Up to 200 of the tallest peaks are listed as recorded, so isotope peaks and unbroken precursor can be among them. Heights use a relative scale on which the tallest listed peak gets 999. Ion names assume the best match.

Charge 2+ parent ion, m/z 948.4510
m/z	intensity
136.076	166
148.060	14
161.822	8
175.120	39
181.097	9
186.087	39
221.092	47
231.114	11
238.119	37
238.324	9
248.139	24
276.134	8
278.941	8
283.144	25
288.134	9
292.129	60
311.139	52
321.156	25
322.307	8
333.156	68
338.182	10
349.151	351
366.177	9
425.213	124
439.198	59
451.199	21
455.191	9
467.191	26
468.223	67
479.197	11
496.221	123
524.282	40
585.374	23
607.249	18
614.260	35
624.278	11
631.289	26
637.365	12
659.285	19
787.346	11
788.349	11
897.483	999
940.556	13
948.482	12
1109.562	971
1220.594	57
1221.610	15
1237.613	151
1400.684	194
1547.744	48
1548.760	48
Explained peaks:
m/z 175.120: y(1)
m/z 338.182: y(2)
m/z 425.213: y(3)
m/z 524.282: y(4)
m/z 637.365: y(5)
m/z 897.483: y(7)
m/z 1109.562: y(9)
m/z 1237.613: y(10)
m/z 1400.684: y(11)
m/z 1547.744: y(12)
m/z 221.092: b(2)
m/z 349.151: b(3)
m/z 496.221: b(4)
m/z 659.285: b(5)
m/z 787.346: b(6)
m/z 1220.594: y(10)-NH3
m/z 479.197: b(4)-NH3
m/z 321.156: a(3)
m/z 468.223: a(4)
m/z 631.289: a(5)
m/z 186.087: int(GQ)
m/z 248.139: int(QF-CO)
m/z 276.134: int(QF)
m/z 283.144: int(FY-CO)
m/z 292.129: int(YQ)
m/z 311.139: int(FY)
m/z 333.156: int(GQF)
m/z 439.198: int(QFY)
m/z 136.076: imm(Y)
m/z 788.349: b(6) iso1
m/z 1548.760: y(12) iso1
Proposed peptide: YGQFYQPDPYLVSYR 99%
Matched intensity: 93% | Bonds covered: 11 of 14 | Source protein: Hydroxyacyl-CoA dehydrogenase (NVIE_010920, A0A060HP25) | Location: 367-381 | Species: Nitrososphaera viennensis

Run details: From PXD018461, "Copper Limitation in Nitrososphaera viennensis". In terms of species, the sample is from Nitrososphaera viennensis EN76. The sample: strain: EN76; material: cells; treatment: copper limitation (TETA chelator); time: 13 days; extract: TRIzol protein extract. The protein sample was treated with trypsin for digestion. MS/MS acquired on Q Exactive Plus. Fragment peaks have been charge-reduced to 1+ wherever their charge could be determined.